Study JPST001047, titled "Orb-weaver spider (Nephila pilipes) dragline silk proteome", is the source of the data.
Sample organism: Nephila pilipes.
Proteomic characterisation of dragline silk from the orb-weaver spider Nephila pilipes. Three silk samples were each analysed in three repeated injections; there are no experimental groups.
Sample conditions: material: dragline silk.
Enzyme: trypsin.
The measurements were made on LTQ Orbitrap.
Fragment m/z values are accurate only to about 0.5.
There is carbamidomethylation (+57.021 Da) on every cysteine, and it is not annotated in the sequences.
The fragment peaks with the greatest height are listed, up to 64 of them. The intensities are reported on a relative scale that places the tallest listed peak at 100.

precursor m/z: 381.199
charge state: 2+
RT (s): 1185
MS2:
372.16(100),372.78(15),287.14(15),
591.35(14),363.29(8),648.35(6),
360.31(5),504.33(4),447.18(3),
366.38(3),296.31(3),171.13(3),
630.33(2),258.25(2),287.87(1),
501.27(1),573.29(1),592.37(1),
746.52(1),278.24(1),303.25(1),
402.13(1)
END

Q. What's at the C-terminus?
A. Arginine, symbol R.

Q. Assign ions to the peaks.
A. 303.25 y3 +GAR | 360.31 y4 +G | 447.18 y5 +S | 504.33 y6 +G | 591.35 y7 +S | 296.31 y7²⁺ | 648.35 y8 +G | 171.13 b2 +LG | 258.25 b3 +S | 573.29 y7-H2O | 630.33 y8-H2O | 287.14 y7-H2O²⁺ or a4 | 372.16 p-H2O²⁺ | 592.37 y7 isotope

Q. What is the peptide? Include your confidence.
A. LGSGSGGAR (prob. 99%)

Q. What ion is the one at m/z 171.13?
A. At m/z 171.13: b2, corresponding to the first 2 residues (LG), charge 1+.

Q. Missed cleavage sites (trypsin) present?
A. None present.

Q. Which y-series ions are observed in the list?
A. y3, y4, y5, y6, y7 and y8.